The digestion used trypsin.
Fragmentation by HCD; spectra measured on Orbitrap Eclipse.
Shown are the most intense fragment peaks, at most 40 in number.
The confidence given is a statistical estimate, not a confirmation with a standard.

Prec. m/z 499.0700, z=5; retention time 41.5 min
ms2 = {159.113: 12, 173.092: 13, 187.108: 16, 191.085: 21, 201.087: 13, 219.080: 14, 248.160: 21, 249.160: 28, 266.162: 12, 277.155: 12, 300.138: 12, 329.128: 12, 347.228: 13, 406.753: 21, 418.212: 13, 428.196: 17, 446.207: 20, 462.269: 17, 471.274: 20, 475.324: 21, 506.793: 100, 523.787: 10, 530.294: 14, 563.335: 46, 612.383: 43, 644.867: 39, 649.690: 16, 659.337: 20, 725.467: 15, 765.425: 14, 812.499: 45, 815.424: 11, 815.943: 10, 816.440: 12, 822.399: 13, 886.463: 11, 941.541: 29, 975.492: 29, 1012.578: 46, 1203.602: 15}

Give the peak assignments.
159.11 = y_4+++ | 173.09 = int AE-CO | 187.11 = b_2 | 191.09 = int SM-CO | 201.09 = int AE | 219.08 = int SM | 248.16 = y_2 | 249.16 = int YL-CO | 266.16 = int HK | 277.16 = int YL | 300.14 = b_3-H2O | 347.23 = y_3 | 406.75 = y_7++ | 418.21 = a_5 | 428.20 = b_5-H2O | 446.21 = b_5 | 462.27 = y_8-H2O++ | 471.27 = y_8++ | 475.32 = y_4 | 506.79 = y_9++ | 563.34 = y_10++ | 612.38 = y_5 | 644.87 = y_11++ | 649.69 = y_17+++ | 725.47 = y_6 | 812.50 = y_7 | 815.94 = y_14++ | 816.44 = y_14++ isotope | 941.54 = y_8 | 975.49 = b_10 | 1012.58 = y_9 | 1203.60 = b_12

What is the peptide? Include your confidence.
VSMAGVTSKNVEYLAESIHKVTK - near certain, 99%

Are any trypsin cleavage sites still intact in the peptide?
2 skipped, after K9 and K20.

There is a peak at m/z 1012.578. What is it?
At m/z 1012.578 the ion is y_9, which denotes the last 9 residues (AESIHKVTK), charge 1+.

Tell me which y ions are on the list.
y2, y3, y4, y5, y6, y7, y8, y9, y10, y11, y14 and y17.